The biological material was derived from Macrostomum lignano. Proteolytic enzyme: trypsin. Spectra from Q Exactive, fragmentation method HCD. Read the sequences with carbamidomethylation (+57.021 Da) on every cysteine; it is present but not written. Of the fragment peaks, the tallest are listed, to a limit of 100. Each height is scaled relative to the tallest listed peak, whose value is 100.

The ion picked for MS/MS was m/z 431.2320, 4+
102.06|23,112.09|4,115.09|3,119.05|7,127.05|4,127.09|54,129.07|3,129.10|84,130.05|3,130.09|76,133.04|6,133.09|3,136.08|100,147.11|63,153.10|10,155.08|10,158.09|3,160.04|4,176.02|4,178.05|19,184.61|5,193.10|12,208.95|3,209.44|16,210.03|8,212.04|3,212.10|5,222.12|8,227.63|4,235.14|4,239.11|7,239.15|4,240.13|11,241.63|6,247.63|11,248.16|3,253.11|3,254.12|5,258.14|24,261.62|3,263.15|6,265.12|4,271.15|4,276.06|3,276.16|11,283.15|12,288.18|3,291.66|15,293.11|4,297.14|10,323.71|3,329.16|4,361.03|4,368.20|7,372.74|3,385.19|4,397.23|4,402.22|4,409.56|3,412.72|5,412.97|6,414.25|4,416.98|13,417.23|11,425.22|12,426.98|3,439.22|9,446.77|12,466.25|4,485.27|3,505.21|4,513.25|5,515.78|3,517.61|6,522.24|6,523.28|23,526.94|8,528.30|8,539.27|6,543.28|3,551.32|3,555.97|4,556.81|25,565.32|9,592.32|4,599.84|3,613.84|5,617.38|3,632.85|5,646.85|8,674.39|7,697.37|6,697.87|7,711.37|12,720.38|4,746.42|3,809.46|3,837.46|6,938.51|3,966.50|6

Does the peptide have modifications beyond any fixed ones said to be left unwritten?
No modifications to list.

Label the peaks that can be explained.
102.06	immonium E
112.09	immonium R-NH3
127.09	a2
129.07	int. AG
129.10	y1-H2O
130.09	y1-NH3
136.08	immonium Y
147.11	y1
155.08	b2
212.10	int. PN
258.14	y2-H2O
261.62	b5-NH3(2+)
265.12	int. YE-CO
271.15	int. NR
276.16	y2
293.11	int. YE
297.14	b6-NH3(2+)
368.20	int. PNR
385.19	int. NRN
397.23	y6(2+)
416.98	y14(4+)
417.23	y14(4+) isotope
425.22	b4
426.98	parent-NH3(4+)
439.22	y3
446.77	y7(2+)
485.27	y12(3+)
522.24	b5-NH3
523.28	y13(3+)
528.30	y8(2+)
539.27	b5
543.28	b10(2+)
556.81	y9(2+)
592.32	y10(2+)

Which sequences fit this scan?
GPNRNAGYVRVVYEK [0.99]